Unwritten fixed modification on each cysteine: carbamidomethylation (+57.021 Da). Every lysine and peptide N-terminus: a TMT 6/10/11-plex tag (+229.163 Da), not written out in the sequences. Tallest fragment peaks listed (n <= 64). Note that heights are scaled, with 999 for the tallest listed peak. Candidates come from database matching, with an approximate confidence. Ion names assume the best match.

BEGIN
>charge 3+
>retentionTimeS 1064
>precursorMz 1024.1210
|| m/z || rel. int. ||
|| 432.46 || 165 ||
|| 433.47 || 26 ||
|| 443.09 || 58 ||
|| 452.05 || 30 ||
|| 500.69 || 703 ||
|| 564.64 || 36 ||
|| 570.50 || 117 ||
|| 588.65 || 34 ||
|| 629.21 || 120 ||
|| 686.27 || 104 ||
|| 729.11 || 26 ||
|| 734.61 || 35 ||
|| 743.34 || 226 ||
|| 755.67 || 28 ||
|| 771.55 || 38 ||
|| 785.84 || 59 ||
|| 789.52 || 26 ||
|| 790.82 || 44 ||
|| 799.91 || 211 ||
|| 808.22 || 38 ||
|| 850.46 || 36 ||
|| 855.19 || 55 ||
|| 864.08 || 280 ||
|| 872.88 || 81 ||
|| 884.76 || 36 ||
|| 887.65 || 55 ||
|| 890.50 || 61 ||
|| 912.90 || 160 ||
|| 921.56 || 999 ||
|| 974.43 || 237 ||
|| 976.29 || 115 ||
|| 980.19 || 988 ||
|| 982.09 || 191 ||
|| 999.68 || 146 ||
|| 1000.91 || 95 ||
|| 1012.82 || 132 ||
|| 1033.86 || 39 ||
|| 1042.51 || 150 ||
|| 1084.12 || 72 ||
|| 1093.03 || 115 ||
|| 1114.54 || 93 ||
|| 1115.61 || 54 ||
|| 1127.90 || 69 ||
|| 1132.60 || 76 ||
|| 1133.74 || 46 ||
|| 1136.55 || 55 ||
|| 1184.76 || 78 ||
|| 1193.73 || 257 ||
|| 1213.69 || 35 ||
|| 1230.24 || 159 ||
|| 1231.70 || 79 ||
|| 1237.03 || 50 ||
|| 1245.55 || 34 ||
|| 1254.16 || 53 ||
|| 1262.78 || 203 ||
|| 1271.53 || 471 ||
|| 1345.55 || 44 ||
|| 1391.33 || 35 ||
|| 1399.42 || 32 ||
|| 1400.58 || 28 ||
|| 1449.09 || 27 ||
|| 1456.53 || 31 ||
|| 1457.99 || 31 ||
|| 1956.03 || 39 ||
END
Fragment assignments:
432.46  y3+ +PCR
686.27  y5+ +SS(+79.97)
1345.55  y11+
755.67  b4+
884.76  b5+ +E
443.09  b5++
999.68  b6+ +D
500.69  b6++
629.21  b8++ +QE
743.34  b10++ +NN
1093.03  b16++
789.52  y7-H3PO4+
890.50  y8-H3PO4+
1132.60  y10-H3PO4+
1271.53  b20-H3PO4++
1230.24  y21-H3PO4++ or y10+
433.47  y3+ 13C
1133.74  y10-H3PO4+ 13C
ID: RQLQEDQENNLQDNQTSNSS(+79.97)PCR (strong, 90%); RQLQEDQENNLQDNQTSNS(+79.97)SPCR (very weak, 5%)
Formula: C114[13C]4H194N40[15N]O51PS
Calculated monoisotopic mass: 3069.3410 Da
Mass error: +0.0 ppm
Share of listed intensity explained: 32%
Cleavages seen: 9 of 22
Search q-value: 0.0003
Protein: PHD finger protein 3 (PHF3, Q92576)
Position in protein: 1595-1617
Neutral mass: 3069.341 Da
Stretches of unproven order: R1-Q4, Q7-E8, L11-Q12, D13-T16, S17-N18, S19-S20, P21-R23

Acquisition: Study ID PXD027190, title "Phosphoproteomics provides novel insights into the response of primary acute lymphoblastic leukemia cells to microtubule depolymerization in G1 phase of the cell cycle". The sample was sourced from Homo sapiens. Sample details: strain: ALL-5 primary acute lymphoblastic leukemia cells; material: cells (G1 phase, elutriated); health: acute lymphoblastic leukemia; medium: Iscove's Modified Dulbecco's Medium with supplements; extract: phosphopeptide enriched (TiO2 and Fe-NTA). Proteins were digested with trypsin. Run on Orbitrap Fusion Lumos. Expect fragment mass errors of up to 0.5 m/z.